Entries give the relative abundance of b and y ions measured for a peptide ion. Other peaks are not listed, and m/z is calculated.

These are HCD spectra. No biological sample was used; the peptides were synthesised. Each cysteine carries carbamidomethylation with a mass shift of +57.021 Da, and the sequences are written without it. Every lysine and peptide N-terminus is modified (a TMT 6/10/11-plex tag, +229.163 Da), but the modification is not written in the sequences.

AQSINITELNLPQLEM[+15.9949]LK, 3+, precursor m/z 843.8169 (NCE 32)
    mz[376.2757] = 64 (y1)
    mz[429.2659] = 9 (b2)
    mz[489.3598] = 18 (y2)
    mz[552.3203] = 64 (y7²⁺)
    mz[608.8622] = 9 (y8²⁺)
    mz[629.3820] = 18 (b4)
    mz[636.3952] = 18 (y3)
    mz[743.4249] = 45 (b5)
    mz[765.4378] = 27 (y4)
    mz[837.4709] = 9 (y12²⁺)
    mz[856.5090] = 45 (b6)
    mz[878.5219] = 18 (y5)
    mz[957.5566] = 18 (b7)
    mz[1086.5992] = 36 (b8)
    mz[1103.6332] = 100 (y7)
    mz[1199.6833] = 18 (b9)
    mz[1313.7262] = 36 (b10)
    mz[1426.8103] = 27 (b11)

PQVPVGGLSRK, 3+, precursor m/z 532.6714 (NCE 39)
    mz[266.6920] = 2 (y2²⁺)
    mz[310.2081] = 2 (y3²⁺)
    mz[366.7501] = 2 (y4²⁺)
    mz[376.2757] = 51 (y1)
    mz[395.2608] = 2 (y5²⁺)
    mz[423.7716] = 4 (y6²⁺)
    mz[455.2816] = 79 (b2)
    mz[473.3058] = 4 (y7²⁺)
    mz[521.8322] = 66 (y8²⁺)
    mz[554.3500] = 100 (b3)
    mz[571.3664] = 21 (y9²⁺)
    mz[610.8693] = 11 (b10²⁺)
    mz[635.3956] = 9 (y10²⁺)
    mz[651.4027] = 11 (b4)
    mz[750.4711] = 9 (b5)
    mz[807.4926] = 4 (b6)
    mz[846.5359] = 9 (y6)
    mz[864.5141] = 15 (b7)
    mz[945.6043] = 4 (y7)
    mz[1042.6571] = 66 (y8)
    mz[1141.7255] = 6 (y9)

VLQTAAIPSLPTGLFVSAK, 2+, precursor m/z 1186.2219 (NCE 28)
    mz[329.2386] = 7 (b1)
    mz[376.2757] = 5 (y1)
    mz[442.3227] = 6 (b2)
    mz[447.3128] = 4 (y2)
    mz[534.3448] = 9 (y3)
    mz[570.3813] = 8 (b3)
    mz[633.4133] = 3 (y4)
    mz[671.4290] = 8 (b4)
    mz[723.4319] = 1 (y12²⁺)
    mz[742.4661] = 12 (b5)
    mz[779.9739] = 1 (y13²⁺)
    mz[780.4817] = 4 (y5)
    mz[813.5032] = 33 (b6)
    mz[926.5872] = 100 (b7)
    mz[950.5872] = 2 (y7)
    mz[1110.6720] = 2 (b9)
    mz[1148.6876] = 19 (y9)
    mz[1223.7561] = 9 (b10)
    mz[1261.7717] = 2 (y10)
    mz[1348.8037] = 2 (y11)
    mz[1445.8566] = 72 (y12)
    mz[1558.9406] = 6 (y13)
    mz[1629.9777] = 4 (y14)
    mz[1701.0148] = 2 (y15)
    mz[1802.0625] = 2 (y16)

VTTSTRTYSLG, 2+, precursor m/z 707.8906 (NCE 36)
    mz[189.1234] = 20 (y2)
    mz[276.1554] = 7 (y3)
    mz[329.2386] = 92 (b1)
    mz[430.2863] = 22 (b2)
    mz[438.2610] = 39 (b6²⁺)
    mz[439.2187] = 2 (y4)
    mz[488.7849] = 11 (b7²⁺)
    mz[531.3340] = 18 (b3)
    mz[570.3165] = 11 (b8²⁺)
    mz[613.8326] = 43 (b9²⁺)
    mz[618.3660] = 23 (b4)
    mz[670.3746] = 29 (b10²⁺)
    mz[696.3675] = 7 (y6)
    mz[719.4137] = 21 (b5)
    mz[797.4152] = 8 (y7)
    mz[884.4472] = 16 (y8)
    mz[985.4949] = 21 (y9)
    mz[1086.5426] = 100 (y10)
    mz[1226.6578] = 3 (b9)

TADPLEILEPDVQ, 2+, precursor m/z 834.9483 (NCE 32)
    mz[147.0764] = 21 (y1)
    mz[246.1448] = 28 (y2)
    mz[331.2179] = 2 (b1)
    mz[361.1718] = 3 (y3)
    mz[402.2550] = 4 (b2)
    mz[458.2245] = 100 (y4)
    mz[517.2819] = 59 (b3)
    mz[587.2672] = 4 (y5)
    mz[614.3347] = 5 (b4)
    mz[727.4188] = 13 (b5)
    mz[856.4614] = 70 (b6)
    mz[969.5454] = 38 (b7)
    mz[1082.6295] = 27 (b8)
    mz[1211.6721] = 63 (b9)
    mz[1423.7518] = 3 (b11)